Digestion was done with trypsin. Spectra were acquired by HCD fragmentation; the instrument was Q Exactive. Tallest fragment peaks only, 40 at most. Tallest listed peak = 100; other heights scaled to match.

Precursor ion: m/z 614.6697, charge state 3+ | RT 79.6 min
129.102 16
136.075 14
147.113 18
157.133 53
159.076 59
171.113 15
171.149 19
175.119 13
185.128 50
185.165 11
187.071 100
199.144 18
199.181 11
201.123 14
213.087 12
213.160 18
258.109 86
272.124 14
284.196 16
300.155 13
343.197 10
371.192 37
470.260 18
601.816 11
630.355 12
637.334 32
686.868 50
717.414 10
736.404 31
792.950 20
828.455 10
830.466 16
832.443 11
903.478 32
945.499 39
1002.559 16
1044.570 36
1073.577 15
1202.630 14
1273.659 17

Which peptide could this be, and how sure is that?
DAALVVAEAVADKAELEK - secure

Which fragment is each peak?
129.102 y1-18, 147.113 y1, 157.133 int(AL-28), 159.076 a2, 171.113 int(VA), 171.149 int(VV-28), 185.128 int(AL), 185.165 int(LV-28), 187.071 b2, 199.144 int(VV), 213.160 int(LV), 258.109 b3, 272.124 int(AEA), 284.196 int(ALV), 300.155 int(VAE), 343.197 a4, 371.192 b4, 470.260 b5, 601.816 y11^2, 637.334 y12^2, 686.868 y13^2, 717.414 y6, 736.404 y14^2, 792.950 y15^2, 828.455 y16^2, 832.443 y7, 903.478 y8, 1073.577 y10, 1202.630 y11, 1273.659 y12

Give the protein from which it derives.
Ran GTPase-activating protein 1 (Rangap1, P46061), residues 308 to 325.